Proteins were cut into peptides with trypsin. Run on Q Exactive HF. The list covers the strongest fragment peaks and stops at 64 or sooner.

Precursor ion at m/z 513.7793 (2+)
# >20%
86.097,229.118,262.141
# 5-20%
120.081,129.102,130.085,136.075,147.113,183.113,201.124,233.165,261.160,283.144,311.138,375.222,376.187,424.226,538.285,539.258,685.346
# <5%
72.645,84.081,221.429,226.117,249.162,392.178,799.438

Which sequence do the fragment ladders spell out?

Since the precursor at m/z 513.7793 has charge 2+, its neutral mass is 1025.544 Da.

y ladder, starting at 19.018 for water plus a proton, read from the C-terminus:
y1 147.113: +128.095 = K
y2 262.141: +115.028 = D
y3 375.222: +113.081 = L/I
y4 538.285: +163.063 = Y
y5 685.346: +147.061 = F
From the end of the y ladder to the whole peptide (MH+): 341.21 = a gap of unknown composition

Combined: {341.21}FYLDK. These steps give only the mass of each gap. Any L could be I.

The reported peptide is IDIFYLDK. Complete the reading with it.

IDI accounts for the 341.21 gap (calc. 341.195).
Peptide mass: 1025.543 Da (calculated).

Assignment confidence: very high
Fragment ions: 84.081 imm. K-NH3 | 86.097 imm. L/I | 120.081 imm. F | 129.102 y1-H2O | 130.085 y1-NH3 | 136.075 imm. Y | 147.113 y1 | 201.124 a2 | 229.118 b2 | 233.165 internal-IF-CO | 261.160 internal-IF | 262.141 y2 | 283.144 internal-FY-CO | 311.138 internal-FY | 375.222 y3 | 376.187 internal-DIF | 392.178 internal-YLD | 538.285 y4 | 685.346 y5